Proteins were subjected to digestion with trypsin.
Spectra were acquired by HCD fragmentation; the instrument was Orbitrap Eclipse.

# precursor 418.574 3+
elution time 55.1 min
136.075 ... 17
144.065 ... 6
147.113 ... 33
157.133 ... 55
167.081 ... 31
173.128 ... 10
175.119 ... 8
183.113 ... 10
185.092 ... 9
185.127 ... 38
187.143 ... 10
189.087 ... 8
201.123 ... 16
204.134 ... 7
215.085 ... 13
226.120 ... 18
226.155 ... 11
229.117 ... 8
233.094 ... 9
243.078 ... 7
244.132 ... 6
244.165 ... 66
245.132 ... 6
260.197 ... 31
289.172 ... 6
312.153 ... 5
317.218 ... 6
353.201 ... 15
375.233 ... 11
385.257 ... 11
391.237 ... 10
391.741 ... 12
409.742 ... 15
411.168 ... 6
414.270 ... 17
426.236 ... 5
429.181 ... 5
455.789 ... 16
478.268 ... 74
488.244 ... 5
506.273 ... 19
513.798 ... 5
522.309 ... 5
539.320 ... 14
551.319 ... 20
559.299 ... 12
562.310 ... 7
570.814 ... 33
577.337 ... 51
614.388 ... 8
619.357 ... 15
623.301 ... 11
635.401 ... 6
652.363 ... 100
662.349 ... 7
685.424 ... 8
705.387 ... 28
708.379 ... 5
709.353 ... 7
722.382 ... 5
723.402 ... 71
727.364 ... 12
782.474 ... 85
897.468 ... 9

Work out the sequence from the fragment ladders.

The precursor m/z of 418.574 at charge 3+ translates to a neutral mass of 1252.700 Da.

y series read C-terminus first; origin at water plus a proton (19.018):
y1 147.113: +128.095 = K
y2 244.165: +97.052 = P
y4 414.270: +170.105 = a gap (could be A + V, or G + L/I, in either order)
y6 614.388: +200.118 = a gap (could be L/I + S, or T + V, in either order)
y7 685.424: +71.036 = A
y8 782.474: +97.050 = P
Delta mass, final y ion to intact peptide (MH+): 471.23 = residues not identified by this step

The b-ion series, read from the N-terminus, with a start of 1.007 (one proton):
b2 229.117: +228.110 = a gap (could be D + L/I, or E + V, or M + P, in either order)
b(n) 727.364: +498.247 = residues not identified by this step
b(n) 897.468: +170.104 = a gap (could be A + V, or G + L/I, in either order)
Last b -> MH+ - H2O (whole peptide): 338.23 = residues not identified by this step

The complement of y 782.474 lies 243.12 from b 229.117: a gap (could be D + K, or R + S, in either order)
The complement of y 614.388 lies 87.04 from b 727.364: S
The complement of y 414.270 lies 113.08 from b 727.364: L/I
The complement of y 414.270 lies 57.02 from b 897.468: G
The complement of y 244.165 lies 113.08 from b 897.468: L/I

Result: {228.110}{243.12}PASLGLPK, incomplete where a mass is shown. Mass does not tell L from I, so L stands for either.

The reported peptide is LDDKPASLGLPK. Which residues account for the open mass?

Gap 228.110 -> LD (228.111)
Gap 243.12 -> DK (243.122)
Whole peptide: calculated 1252.703 Da, measured 1252.700.

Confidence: 0.99
Ions assigned: y8+ = 782.47 | y2+ = 244.17 | y11++ = 570.81 | y1+ = 147.11 | y4+ = 414.27 | a2+ = 201.12 | y9++ = 455.79 | internal PASLGL = 539.32 | b7+ = 727.36 | y8++ = 391.74 | y2-H2O+ = 226.16 | b6-NH3+ = 623.30 | b9+ = 897.47 | y7+ = 685.42 | b2+ = 229.12 | y6+ = 614.39 | b7-H2O+ = 709.35 | y11-NH3++ = 562.31 | internal PASLG = 426.24 | b6-NH3++ = 312.15